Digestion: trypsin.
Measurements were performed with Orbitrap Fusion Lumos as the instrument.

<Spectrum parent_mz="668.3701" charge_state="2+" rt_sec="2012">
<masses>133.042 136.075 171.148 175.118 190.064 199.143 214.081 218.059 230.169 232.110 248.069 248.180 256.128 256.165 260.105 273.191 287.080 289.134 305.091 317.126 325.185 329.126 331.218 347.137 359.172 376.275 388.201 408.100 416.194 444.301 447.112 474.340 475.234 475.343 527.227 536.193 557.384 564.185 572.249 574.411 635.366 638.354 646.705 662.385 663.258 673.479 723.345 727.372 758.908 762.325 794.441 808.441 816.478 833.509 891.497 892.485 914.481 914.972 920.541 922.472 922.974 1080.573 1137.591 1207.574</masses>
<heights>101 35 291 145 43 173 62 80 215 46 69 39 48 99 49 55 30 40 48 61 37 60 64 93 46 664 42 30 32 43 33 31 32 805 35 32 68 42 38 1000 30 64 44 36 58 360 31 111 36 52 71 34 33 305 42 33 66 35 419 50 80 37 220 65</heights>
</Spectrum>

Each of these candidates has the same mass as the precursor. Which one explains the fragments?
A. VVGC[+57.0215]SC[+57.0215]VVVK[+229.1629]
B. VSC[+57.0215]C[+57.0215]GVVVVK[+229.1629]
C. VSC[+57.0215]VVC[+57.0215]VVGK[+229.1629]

A - VVGC[+57.0215]SC[+57.0215]VVVK[+229.1629]. b and y ions matched in the spectrum: 13 for A, 8 for B and 2 for C.

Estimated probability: 0.99
Fragment ions: 574.41: y(3), 475.34: y(2), 376.28: y(1), 920.54: y(6), 673.48: y(4), 833.51: y(5), 171.15: a(2), 1137.59: y(8), 230.17: intact tag, 199.14: b(2), 133.04: imm(C(cam)), 256.17: b(3), 347.14: int(SC[+57.0215]V), 218.06: int(GC[+57.0215]), 248.07: int(C[+57.0215]S), 557.38: y(3)-NH3, 317.13: int(VGC[+57.0215]), 329.13: int(SC[+57.0215]V-H2O), 663.26: b(6), 762.33: b(7), 260.11: int(C[+57.0215]V), 305.09: int(GC[+57.0215]S), 359.17: int(C[+57.0215]VV), 232.11: int(C[+57.0215]V-CO), 190.06: int(GC[+57.0215]-CO), 388.20: a(4), 1080.57: y(7), 816.48: y(5)-NH3, 416.19: b(4), 287.08: int(GC[+57.0215]S-H2O), 408.10: int(C[+57.0215]SC[+57.0215])